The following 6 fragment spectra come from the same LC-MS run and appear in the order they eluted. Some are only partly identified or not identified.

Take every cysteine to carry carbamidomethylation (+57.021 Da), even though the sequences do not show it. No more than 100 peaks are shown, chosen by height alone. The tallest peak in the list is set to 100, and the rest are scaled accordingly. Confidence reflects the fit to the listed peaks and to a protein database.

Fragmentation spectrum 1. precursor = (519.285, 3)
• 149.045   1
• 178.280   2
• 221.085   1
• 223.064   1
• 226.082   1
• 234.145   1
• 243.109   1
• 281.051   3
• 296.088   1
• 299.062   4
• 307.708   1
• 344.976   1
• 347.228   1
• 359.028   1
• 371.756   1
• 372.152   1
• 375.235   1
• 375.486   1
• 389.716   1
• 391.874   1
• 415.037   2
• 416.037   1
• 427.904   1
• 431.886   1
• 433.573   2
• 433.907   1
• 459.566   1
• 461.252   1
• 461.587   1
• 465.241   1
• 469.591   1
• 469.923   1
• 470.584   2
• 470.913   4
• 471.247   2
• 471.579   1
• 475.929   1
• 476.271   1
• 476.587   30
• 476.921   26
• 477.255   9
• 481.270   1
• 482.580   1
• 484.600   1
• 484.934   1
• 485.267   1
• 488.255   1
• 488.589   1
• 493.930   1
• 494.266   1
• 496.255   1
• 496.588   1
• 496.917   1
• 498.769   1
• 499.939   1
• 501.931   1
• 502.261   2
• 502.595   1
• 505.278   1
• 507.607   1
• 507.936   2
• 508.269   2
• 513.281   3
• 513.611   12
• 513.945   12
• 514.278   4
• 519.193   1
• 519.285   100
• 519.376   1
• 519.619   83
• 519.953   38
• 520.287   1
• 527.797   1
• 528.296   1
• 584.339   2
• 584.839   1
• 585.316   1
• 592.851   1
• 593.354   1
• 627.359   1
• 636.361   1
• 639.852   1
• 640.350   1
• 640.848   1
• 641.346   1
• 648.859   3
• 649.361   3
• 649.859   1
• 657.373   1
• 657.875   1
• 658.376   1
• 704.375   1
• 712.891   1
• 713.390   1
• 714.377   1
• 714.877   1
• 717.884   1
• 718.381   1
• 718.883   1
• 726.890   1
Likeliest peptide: NQELQRARQREK, 35%
Measured neutral mass: 1554.833 Da
Peak identities:
* 226.082 = b2-17
* 243.109 = b2
* 372.152 = b3
* 481.270 = y11^3
* 498.769 = b8^2
* 513.281 = precursor-18^3
* 513.611 = precursor-17^3
* 513.945 = precursor-17^3 isotope
* 514.278 = precursor-17^3 2nd isotope
* 519.285 = precursor^3
* 519.619 = precursor^3 isotope
* 519.953 = precursor^3 2nd isotope
* 520.287 = precursor^3 3rd isotope
* 527.797 = y8-17^2
* 528.296 = y8-17^2 isotope
* 584.339 = y9-17^2
* 584.839 = y9-17^2 isotope
* 592.851 = y9^2
* 593.354 = y9^2 isotope
* 648.859 = y10-17^2
* 649.361 = y10-17^2 isotope
* 649.859 = y10-17^2 2nd isotope
* 657.373 = y10^2
* 657.875 = y10^2 isotope
* 658.376 = y10^2 2nd isotope
* 712.891 = y11-17^2
* 713.390 = y11-17^2 isotope

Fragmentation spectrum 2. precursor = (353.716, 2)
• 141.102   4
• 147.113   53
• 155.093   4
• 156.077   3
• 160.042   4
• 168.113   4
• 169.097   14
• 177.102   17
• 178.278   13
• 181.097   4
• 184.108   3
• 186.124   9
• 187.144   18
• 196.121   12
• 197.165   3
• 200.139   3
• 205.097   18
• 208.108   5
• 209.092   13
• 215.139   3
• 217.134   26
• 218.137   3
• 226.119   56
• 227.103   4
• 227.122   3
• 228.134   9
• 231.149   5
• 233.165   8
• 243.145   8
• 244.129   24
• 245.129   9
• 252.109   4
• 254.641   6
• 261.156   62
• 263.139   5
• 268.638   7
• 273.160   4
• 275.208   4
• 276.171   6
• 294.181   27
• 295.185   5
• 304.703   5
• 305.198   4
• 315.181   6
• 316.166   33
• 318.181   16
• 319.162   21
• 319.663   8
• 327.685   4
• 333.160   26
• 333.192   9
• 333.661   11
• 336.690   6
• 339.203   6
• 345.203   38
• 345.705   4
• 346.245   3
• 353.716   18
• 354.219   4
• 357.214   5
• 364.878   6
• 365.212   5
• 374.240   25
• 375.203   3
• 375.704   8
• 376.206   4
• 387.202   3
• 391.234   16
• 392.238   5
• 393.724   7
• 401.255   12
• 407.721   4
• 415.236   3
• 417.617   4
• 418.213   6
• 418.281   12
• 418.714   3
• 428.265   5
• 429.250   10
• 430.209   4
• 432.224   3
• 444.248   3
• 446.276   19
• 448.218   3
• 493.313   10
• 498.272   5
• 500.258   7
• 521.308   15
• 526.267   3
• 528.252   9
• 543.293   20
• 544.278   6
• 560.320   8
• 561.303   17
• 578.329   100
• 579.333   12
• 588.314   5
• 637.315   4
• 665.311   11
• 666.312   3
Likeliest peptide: not identified
Measured neutral mass: 705.417 Da

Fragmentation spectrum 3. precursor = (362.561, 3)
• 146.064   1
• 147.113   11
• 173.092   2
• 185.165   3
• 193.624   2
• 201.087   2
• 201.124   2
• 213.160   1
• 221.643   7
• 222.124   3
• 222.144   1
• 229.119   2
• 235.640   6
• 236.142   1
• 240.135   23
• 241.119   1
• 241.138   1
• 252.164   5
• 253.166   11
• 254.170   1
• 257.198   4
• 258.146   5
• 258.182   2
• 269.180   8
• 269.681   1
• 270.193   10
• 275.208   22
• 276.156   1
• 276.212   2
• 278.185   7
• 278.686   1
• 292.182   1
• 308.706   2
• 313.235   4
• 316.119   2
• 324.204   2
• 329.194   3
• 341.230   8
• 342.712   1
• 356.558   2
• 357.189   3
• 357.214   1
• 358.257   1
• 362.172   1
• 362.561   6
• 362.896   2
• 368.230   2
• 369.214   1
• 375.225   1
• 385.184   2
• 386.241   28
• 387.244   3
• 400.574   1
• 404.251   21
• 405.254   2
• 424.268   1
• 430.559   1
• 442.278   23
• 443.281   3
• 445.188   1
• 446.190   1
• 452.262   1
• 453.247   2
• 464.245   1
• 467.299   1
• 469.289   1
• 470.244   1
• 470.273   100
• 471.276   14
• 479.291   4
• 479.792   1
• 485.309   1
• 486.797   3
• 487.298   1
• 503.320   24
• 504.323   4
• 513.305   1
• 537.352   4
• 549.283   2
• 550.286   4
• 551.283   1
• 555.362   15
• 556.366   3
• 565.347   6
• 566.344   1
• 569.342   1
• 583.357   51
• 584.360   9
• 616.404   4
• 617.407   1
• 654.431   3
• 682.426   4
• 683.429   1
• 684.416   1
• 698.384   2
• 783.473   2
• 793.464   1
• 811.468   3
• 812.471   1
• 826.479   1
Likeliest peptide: K(+14.02)QAQIVKEK, 90%
Formula: C48H88N14O14; Measured neutral mass: 1084.661 Da; Order taken from the database: K1-Q4
Peak identities:
* 147.113 = y1
* 185.165 = internal IV-28
* 193.624 = y3-18^2
* 213.160 = internal IV
* 235.640 = b4^2
* 236.142 = b4^2 isotope
* 252.164 = y4^2
* 253.166 = b2-18
* 254.170 = b2-18 isotope
* 258.146 = y2-18
* 276.156 = y2
* 292.182 = b5^2
* 308.706 = y5^2
* 324.204 = b3-18
* 356.558 = precursor-18^3
* 357.214 = internal VKE
* 362.561 = precursor^3
* 362.896 = precursor^3 isotope
* 386.241 = y3-18
* 387.244 = y3-18 isotope
* 404.251 = y3
* 405.254 = y3 isotope
* 442.278 = a4
* 443.281 = a4 isotope
* 452.262 = b4-18
* 453.247 = b4-17
* 470.273 = b4
* 471.276 = b4 isotope
* 485.309 = y4-18
* 503.320 = y4
* 504.323 = y4 isotope
* 555.362 = a5
* 556.366 = a5 isotope
* 565.347 = b5-18
* 583.357 = b5
* 584.360 = b5 isotope
* 616.404 = y5
* 617.407 = y5 isotope
* 654.431 = a6
* 682.426 = b6
* 683.429 = b6 isotope

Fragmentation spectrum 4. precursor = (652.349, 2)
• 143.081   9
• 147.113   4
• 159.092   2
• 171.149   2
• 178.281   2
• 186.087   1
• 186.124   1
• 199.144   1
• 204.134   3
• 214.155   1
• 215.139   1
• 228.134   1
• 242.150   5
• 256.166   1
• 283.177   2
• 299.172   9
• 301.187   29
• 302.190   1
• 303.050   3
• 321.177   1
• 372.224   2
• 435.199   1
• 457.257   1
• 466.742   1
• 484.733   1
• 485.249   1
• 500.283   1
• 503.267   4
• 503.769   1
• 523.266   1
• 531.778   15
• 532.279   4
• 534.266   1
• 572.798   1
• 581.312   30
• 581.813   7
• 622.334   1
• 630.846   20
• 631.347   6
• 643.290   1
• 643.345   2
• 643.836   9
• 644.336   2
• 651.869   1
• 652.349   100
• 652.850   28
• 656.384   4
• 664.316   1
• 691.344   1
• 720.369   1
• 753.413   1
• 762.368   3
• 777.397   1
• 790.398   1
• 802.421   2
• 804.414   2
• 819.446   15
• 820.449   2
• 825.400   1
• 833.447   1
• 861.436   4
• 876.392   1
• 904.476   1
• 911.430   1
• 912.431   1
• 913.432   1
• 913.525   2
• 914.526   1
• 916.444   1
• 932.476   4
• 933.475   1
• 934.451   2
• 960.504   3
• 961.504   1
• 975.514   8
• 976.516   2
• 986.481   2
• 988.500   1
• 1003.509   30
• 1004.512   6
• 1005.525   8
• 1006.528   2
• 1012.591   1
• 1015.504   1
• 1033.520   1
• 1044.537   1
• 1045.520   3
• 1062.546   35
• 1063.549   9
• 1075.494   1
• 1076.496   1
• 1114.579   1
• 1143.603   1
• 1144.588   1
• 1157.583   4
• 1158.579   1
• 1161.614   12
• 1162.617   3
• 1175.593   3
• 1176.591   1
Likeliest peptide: unknown
Measured neutral mass: 1302.683 Da

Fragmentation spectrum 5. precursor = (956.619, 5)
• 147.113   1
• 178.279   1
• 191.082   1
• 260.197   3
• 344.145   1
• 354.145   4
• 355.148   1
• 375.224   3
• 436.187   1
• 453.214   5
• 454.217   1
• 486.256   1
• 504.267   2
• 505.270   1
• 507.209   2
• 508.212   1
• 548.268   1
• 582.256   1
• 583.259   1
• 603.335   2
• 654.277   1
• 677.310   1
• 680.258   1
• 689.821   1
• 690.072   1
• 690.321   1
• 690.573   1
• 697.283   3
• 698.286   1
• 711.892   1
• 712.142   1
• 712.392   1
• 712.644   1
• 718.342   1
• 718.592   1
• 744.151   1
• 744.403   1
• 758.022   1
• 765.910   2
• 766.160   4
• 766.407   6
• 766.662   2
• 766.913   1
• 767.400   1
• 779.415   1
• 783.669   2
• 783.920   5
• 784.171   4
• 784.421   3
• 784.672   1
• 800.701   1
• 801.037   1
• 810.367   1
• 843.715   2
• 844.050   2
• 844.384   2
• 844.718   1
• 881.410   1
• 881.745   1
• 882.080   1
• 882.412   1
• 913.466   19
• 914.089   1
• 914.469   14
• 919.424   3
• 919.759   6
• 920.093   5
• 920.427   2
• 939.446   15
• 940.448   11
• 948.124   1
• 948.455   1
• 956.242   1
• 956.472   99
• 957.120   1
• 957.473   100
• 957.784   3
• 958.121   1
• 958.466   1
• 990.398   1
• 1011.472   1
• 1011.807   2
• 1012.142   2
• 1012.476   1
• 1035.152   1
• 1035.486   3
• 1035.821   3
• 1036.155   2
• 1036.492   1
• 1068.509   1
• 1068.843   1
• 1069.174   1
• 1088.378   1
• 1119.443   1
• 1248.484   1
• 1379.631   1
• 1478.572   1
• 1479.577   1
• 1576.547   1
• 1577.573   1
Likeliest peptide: unknown
Measured neutral mass: 4778.059 Da

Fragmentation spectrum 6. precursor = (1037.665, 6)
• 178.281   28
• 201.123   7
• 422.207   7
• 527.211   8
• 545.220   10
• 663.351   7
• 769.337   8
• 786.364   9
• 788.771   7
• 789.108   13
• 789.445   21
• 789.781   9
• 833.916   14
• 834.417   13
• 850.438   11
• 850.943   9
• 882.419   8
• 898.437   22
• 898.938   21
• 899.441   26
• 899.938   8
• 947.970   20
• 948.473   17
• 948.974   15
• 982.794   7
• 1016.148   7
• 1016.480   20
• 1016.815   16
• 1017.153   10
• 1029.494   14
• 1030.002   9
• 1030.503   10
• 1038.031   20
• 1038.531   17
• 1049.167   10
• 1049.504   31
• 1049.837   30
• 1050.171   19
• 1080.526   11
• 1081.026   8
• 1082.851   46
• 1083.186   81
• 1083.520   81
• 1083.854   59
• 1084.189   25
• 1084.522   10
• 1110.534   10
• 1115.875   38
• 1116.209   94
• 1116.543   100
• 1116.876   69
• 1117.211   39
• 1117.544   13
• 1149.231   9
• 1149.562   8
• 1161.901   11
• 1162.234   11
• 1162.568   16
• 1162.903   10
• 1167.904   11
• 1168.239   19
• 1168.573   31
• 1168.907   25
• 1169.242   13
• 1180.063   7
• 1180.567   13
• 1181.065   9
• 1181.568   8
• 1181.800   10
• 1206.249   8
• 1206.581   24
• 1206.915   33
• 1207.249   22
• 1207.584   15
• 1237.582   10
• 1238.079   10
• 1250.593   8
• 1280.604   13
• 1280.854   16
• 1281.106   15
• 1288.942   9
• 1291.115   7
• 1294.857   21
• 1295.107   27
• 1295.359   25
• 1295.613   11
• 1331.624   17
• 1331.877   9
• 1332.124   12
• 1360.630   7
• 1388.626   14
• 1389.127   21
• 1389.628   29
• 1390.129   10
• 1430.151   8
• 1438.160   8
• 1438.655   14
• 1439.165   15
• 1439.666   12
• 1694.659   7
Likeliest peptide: unassigned
Measured neutral mass: 6219.946 Da

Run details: The study covers Homo sapiens and Mus musculus. The study asks how the dioxygenase JMJD5 acts on its targets and identifies arginine hydroxylation of ISY1, which then inhibits PRMT6. These runs analyse ISY1 in the presence of wild-type or catalytically dead JMJD5, in triplicate, presumably to detect the JMJD5-dependent hydroxylation. Sample details: genotype: JMJD5 catalytically dead mutant. For digestion, trypsin was used. Spectra were recorded on Orbitrap Fusion Lumos using HCD fragmentation.